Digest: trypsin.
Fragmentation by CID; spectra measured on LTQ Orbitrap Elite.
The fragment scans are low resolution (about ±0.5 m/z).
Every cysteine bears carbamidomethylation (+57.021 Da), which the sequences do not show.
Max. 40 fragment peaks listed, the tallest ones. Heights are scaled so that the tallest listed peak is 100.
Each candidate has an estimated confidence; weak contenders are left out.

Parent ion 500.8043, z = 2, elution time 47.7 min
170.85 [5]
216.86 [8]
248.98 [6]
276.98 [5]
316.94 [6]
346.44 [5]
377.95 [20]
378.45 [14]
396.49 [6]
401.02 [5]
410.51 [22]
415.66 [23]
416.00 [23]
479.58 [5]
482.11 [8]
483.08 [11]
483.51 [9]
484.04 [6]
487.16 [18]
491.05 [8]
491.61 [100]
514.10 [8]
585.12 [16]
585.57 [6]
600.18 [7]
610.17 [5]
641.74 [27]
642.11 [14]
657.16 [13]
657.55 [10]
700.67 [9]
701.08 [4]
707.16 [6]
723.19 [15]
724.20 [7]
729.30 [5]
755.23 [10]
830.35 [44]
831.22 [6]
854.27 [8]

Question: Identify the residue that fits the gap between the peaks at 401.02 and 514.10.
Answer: Between the peaks lies a gap of 113.08, matching leucine or isoleucine (L/I), for which the residue mass is 113.08.

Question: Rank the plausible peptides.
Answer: AVTELGLAVK
Confidence in the match: 99%
Competing matches: none close

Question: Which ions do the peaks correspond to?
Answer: 316.94 y3, 487.16 y5, 600.18 y6, 729.30 y7, 830.35 y8, 415.66 y8 2+, 170.85 b2, 401.02 b4, 514.10 b5, 755.23 b8, 854.27 b9, 491.61 precursor-H2O 2+, 831.22 y8 M+1